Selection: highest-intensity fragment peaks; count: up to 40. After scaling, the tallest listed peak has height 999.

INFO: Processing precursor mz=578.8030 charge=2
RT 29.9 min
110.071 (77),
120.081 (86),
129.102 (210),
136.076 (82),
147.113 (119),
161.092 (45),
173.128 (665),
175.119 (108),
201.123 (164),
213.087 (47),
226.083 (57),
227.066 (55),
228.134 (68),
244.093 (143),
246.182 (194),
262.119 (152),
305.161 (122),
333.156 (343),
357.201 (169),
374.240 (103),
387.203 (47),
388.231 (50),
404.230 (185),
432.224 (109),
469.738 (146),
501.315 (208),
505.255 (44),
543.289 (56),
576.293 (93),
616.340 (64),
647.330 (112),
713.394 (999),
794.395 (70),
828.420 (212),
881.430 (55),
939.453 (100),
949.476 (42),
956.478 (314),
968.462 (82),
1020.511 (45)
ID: SLQDPDLNVR
ID confidence: 99%
Intensity explained: 57%
Precursor neutral mass: 1155.591 Da
Peptide ends: one end was not made by the enzyme
Residues whose order the peaks leave open: S1-L2, N8-V9
Fragment ions: 175.119: y1 | 388.231: y3 | 501.315: y4 | 616.340: y5 | 713.394: y6 | 357.201: y6++ | 828.420: y7 | 956.478: y8 | 201.123: b2 | 939.453: y8-NH3 | 469.738: y8-H2O++ | 173.128: a2 | 213.087: internal-DP | 228.134: internal-LN | 244.093: internal-QD

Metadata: Digestion protease: trypsin. Spectra were acquired on Orbitrap Fusion Lumos.